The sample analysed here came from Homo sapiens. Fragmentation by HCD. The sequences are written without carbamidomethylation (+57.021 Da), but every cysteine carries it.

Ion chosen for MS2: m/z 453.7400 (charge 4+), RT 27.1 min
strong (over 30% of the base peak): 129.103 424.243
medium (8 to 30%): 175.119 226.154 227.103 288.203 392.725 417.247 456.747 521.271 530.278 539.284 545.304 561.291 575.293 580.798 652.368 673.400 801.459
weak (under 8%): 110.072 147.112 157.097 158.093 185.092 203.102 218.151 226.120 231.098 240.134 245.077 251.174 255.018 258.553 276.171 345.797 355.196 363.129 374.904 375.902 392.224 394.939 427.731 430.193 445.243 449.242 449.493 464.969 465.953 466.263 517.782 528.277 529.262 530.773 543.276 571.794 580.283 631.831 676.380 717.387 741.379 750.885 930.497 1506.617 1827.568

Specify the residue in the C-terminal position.
R, arginine.

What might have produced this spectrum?
SPKPELTEEQKQEIR 90%

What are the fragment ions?
y9++ 580.798
b5 539.284
y2 288.203
y4 545.304
b5-H2O 521.271
y5 673.400
y1 175.119
b6 652.368
y7-H2O++ 456.747
y8++ 530.278
y6-NH3++ 392.725
y6 801.459
int. PK 226.154
int. PE 227.103
y3 417.247
int. TE 231.098
prec-H2O++++ 449.242
b4-H2O 392.224
b2 185.092
y12-H2O++ 741.379
y7 930.497
y4-NH3 528.277
prec-H2O++++ isotope 449.493
y9-H2O++ 571.794
int. TE-CO 203.102
y1-NH3 158.093
int. KPE 355.196
b3++ 157.097